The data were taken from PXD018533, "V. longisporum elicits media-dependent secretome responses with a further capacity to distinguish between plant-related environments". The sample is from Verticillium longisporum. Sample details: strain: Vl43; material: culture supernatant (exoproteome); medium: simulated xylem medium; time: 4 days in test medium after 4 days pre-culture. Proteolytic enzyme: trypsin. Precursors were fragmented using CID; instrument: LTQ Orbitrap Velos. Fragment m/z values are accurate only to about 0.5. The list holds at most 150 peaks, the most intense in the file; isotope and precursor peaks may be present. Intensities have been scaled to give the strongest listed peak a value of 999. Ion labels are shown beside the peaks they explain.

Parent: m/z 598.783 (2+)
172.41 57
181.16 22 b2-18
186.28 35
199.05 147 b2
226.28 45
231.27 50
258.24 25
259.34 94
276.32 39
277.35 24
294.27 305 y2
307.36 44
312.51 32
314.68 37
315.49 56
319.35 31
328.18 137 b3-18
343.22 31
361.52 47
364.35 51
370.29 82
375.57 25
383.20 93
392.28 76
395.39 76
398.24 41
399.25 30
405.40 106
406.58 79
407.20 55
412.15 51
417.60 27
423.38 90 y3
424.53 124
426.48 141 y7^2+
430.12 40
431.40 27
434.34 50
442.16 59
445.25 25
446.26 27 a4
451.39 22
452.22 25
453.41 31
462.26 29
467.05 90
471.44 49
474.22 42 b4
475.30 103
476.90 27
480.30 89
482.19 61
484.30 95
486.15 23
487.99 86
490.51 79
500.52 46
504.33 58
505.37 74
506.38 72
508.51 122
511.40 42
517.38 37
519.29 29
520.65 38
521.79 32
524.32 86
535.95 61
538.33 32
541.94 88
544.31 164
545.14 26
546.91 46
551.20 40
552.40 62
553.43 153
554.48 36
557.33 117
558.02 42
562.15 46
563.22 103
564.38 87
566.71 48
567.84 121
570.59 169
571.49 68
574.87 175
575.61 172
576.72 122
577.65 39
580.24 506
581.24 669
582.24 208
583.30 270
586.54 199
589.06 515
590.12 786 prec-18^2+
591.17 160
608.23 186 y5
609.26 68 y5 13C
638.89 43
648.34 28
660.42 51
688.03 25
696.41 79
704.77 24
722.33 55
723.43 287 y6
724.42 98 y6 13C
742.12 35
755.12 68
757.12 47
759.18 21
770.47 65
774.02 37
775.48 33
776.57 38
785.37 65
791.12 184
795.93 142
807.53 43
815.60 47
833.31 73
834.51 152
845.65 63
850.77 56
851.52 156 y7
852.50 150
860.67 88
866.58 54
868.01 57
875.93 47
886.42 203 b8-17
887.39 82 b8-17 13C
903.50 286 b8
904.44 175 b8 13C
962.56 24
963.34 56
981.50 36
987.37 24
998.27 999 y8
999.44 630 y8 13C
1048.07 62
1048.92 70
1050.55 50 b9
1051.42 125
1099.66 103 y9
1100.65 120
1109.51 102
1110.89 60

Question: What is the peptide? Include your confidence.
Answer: PTFQDGQEFK
Match probability: 99%
Alternative assignments: -

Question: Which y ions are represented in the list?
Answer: y2, y3, y5, y6, y7, y8 and y9.

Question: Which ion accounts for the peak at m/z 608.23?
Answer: m/z 608.23 corresponds to y5, i.e. the last 5 residues (GQEFK), charge 1+.

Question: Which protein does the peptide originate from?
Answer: 5-methyltetrahydropteroyltriglutamate--homocysteine S-methyltransferase (BN1708_013830, A0A0G4LPJ9), residues 126 to 135; it is shared, with other genes numbering 5.

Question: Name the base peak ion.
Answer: The ion observed at m/z 998.27 is y8. It represents the last 8 residues (FQDGQEFK), charge 1+.